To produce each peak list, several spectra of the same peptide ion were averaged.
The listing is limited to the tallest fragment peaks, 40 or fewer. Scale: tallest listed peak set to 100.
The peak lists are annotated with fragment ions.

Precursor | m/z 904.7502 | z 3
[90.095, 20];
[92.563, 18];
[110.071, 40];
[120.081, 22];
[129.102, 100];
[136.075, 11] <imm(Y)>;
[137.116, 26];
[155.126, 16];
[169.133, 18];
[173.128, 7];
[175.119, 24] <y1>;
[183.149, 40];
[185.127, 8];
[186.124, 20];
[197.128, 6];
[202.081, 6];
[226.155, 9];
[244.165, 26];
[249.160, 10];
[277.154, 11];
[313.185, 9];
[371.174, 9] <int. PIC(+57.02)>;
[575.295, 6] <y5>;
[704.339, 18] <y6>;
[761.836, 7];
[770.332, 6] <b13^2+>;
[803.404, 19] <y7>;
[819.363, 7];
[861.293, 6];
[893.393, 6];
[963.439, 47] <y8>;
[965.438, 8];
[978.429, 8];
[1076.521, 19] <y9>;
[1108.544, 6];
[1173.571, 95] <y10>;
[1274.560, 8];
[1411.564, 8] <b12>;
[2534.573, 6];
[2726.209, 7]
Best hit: C(+57.02)DGC(+57.02)YDRVAEGKKPIC(+57.02)VESCPLR (prob. 90%)
Formula: C111H182N34O37S4
Theoretical neutral mass: 2711.2288 Da
Bond coverage: 8 of 22
From protein: Anaerobic dimethyl sulfoxide reductase chain B (dmsB, P18776)
Position in protein: 126-148
Protein's organism: Escherichia coli

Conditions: Taxon: Escherichia coli. The experiment used HCD for fragmentation.